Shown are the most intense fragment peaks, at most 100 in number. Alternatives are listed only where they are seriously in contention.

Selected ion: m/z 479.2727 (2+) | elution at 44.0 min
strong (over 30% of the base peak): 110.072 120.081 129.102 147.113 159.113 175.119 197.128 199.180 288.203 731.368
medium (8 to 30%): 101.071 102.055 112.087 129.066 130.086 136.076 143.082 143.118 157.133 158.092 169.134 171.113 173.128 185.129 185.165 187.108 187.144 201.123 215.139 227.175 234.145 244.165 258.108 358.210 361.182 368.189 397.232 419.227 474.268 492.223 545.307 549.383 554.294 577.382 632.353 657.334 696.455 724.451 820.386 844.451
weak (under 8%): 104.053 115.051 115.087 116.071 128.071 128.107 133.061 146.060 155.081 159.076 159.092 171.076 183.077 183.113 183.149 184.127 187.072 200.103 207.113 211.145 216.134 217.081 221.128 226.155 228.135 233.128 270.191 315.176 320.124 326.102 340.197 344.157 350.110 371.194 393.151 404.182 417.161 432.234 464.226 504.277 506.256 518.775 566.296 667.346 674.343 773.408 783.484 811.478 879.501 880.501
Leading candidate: LLGEAIGER
Est. probability: 0.99
Elemental formula: C41H72N12O14
Calculated monoisotopic mass: 956.5291 Da
Bonds covered: 7 of 8
Residues the ladder does not order: G7-E8
Peak identities:
ion	m/z
y1	175.12
y3	361.18
y4	474.27
y5	545.31
y6	674.34
y7	731.37
y8	844.45
b2	227.18
y1-NH3	158.09
y3-NH3	344.16
a2	199.18
int(GEA)	258.11
int(LGEA)	371.19
imm(E)	102.06
imm(R-NH3)	112.09

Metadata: The analysed material came from Drosophila melanogaster. Proteins were cut into peptides with trypsin. The spectra come from Q Exactive, and fragmentation was by HCD.